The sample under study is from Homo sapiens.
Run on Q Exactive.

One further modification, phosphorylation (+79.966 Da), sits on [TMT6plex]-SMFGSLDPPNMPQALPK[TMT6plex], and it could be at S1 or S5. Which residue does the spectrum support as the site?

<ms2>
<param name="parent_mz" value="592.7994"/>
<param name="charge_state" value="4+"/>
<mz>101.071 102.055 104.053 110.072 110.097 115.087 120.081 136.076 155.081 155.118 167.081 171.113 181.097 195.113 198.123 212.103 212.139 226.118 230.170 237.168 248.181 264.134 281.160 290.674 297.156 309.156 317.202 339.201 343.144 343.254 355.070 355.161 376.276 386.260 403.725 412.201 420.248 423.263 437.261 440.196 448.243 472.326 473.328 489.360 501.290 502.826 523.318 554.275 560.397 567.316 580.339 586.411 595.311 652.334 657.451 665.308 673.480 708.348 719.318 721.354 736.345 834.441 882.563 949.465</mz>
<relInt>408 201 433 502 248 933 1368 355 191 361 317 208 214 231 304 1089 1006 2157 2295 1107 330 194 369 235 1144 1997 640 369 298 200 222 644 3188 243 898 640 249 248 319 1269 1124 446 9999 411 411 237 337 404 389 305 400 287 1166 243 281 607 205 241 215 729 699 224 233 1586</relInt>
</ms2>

S5 is the site: [TMT6plex]-SMFGS[Phospho]LDPPNMPQALPK[TMT6plex]. The fragment evidence, b1 at 317.202, b2 at 448.243 and b3 at 595.311, agrees with S5 but not with S1.

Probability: 0.99
Explained peaks: 376.276 y1; 473.328 y2; 237.168 y2²⁺; 586.411 y3; 657.451 y4; 882.563 y6; 317.202 b1; 448.243 b2; 595.311 b3; 652.334 b4; 721.354 b5-H3PO4; 834.441 b6-H3PO4; 949.465 b7-H3PO4; 420.248 a2; 567.316 a3; 195.113 internal PP; 198.123 internal PQ-CO; 212.103 internal PN; 226.118 internal PQ; 297.156 internal PQA; 309.156 internal PPN; 343.144 internal PNM; 440.196 internal PPNM; 665.308 internal PPNMPQ; 101.071 Imm-Q; 104.053 Imm-M; 120.081 Imm-F; 230.170 whole tag